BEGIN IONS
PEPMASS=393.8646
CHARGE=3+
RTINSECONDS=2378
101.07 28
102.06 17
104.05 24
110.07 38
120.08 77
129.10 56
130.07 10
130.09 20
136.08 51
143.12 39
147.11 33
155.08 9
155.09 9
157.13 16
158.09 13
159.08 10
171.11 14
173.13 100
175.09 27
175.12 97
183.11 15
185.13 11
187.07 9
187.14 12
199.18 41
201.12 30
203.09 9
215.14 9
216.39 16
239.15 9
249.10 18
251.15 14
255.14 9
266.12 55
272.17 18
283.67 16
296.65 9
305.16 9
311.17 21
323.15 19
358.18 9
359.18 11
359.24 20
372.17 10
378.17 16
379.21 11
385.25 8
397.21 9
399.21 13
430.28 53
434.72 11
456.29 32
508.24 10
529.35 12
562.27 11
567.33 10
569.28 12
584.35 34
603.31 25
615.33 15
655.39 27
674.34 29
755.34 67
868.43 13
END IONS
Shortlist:
  LHQQFESYK (fairly confident)
Mods: none; Molecular formula: C54H78N14O16; Calculated monoisotopic mass: 1178.5720 Da; Intensity explained: 24%; Bond coverage: 4 of 8; Source protein: Regulating synaptic membrane exocytosis protein 1 (RIMS1, Q86UR5); Position in protein: 84-92; Species: Homo sapiens
Peaks accounted for: 101.07: Q immonium | 102.06: E immonium | 110.07: H immonium | 120.08: F immonium | 129.10: y1-H2O | 130.09: y1-NH3 | 136.08: Y immonium | 147.11: y1 | 251.15: b2 | 379.21: b3 | 397.21: y3 | 508.24: y4-H2O

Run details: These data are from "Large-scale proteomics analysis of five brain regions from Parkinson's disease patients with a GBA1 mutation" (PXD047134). This one is from Homo sapiens. Experimental condition: material: brain tissue; clinical group: idiopathic Parkinson's disease. Proteins were digested with trypsin. Mass spectrometer Q Exactive HF, fragmentation HCD.